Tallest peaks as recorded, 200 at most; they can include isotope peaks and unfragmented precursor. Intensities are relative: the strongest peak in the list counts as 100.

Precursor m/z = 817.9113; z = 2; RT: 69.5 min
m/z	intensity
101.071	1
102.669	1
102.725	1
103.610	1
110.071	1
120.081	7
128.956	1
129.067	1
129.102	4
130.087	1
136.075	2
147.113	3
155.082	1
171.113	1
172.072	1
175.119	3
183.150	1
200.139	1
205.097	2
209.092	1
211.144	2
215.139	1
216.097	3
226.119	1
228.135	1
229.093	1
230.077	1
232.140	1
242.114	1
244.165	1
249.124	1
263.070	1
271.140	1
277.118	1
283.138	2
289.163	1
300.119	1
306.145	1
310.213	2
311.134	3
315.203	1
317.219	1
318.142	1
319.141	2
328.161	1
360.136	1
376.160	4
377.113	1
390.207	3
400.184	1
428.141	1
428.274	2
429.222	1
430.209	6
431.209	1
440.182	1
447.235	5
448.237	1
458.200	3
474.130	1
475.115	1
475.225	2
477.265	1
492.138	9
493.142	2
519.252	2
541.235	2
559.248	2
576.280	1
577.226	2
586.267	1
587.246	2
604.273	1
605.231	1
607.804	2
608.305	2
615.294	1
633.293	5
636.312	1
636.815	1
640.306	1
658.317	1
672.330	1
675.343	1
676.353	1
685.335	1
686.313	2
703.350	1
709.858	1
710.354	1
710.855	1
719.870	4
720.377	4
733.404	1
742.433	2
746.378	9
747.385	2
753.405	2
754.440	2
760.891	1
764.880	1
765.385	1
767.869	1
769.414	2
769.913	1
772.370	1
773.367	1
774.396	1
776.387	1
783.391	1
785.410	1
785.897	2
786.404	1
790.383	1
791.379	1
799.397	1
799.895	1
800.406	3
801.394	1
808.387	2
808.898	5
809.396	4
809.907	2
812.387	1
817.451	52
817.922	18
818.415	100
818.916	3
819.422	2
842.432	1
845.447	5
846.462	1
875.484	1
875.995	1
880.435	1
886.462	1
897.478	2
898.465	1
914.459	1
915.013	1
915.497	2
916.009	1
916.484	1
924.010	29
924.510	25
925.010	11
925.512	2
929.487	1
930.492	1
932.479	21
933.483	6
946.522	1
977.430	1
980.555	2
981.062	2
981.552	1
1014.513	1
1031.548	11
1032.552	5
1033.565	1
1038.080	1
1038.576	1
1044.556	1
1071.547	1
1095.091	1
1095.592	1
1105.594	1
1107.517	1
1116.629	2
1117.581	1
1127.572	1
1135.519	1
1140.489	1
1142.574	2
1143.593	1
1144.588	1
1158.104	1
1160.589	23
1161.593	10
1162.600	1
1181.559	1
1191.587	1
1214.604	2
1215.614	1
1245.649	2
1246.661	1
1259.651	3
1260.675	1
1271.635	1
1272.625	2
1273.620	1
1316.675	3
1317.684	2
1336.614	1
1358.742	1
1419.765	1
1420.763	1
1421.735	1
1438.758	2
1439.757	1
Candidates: {"FGNGVEVSVLNETGGR": "99%"}
PTMs: none
Molecular formula: C69H111N21O25
Monoisotopic mass: 1633.8060 Da
Backbone bonds with an ion: 14 of 15
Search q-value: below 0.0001
Observed mass: 1633.808 Da
Order taken from the database: F1-G2
Fragment assignments: 1160.59 y11, 932.48 y9, 1031.55 y10, 1161.59 y11 iso1, 746.38 y7, 120.08 F immonium, 933.48 y9 iso1, 845.45 y8, 633.29 y6, 808.90 prec-H2O^2, 1032.55 y10 iso1, 447.24 a5, 809.40 prec-H2O^2 iso1, 376.16 b4, 216.10 TGG internal, 458.20 b5-NH3, 1316.68 y13, 390.21 y4, 175.12 y1, 1259.65 y12, 319.14 b3, 587.25 b6-NH3, 747.39 y7 iso1, 686.31 b7-NH3, 519.25 y5, 1142.57 y11-H2O, 475.23 b5, 1317.68 y13 iso1, 205.10 b2, 289.16 y3, 604.27 b6, 772.37 b8-H2O, 790.38 b8, 271.14 NGV internal, 703.35 b7, 586.27 b6-H2O, 172.07 GN internal, 675.34 a7, 773.37 b8-H2O iso1, 448.24 a5 iso1, 685.34 b7-H2O, 228.14 LN internal, 400.18 NGVE internal, 328.16 GNGV internal, 200.14 LN-CO internal, 1162.60 y11 iso2, 791.38 b8 iso1, 229.09 GNG internal, 615.29 y6-H2O, 1014.51 y10-NH3, 576.28 a6, 232.14 y2, 914.46 y9-H2O
Apparently also in the isolation window: M[Oxidation]DNDIPLVVPEVNAADAKDRPR, 3+, precursor 817.75. Ions: 263.07 b2, 377.11 b3, 428.27 y3, 492.14 b4, 742.43 y6

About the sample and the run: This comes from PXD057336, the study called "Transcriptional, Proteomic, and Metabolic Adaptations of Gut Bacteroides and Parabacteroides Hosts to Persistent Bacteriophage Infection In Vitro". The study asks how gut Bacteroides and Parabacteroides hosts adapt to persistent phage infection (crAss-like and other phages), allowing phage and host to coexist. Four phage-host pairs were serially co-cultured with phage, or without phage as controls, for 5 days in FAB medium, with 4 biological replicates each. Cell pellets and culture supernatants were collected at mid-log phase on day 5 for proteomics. Digestion was done with trypsin. Mass spectrometer: Orbitrap Exploris 480. Fragmentation method: HCD.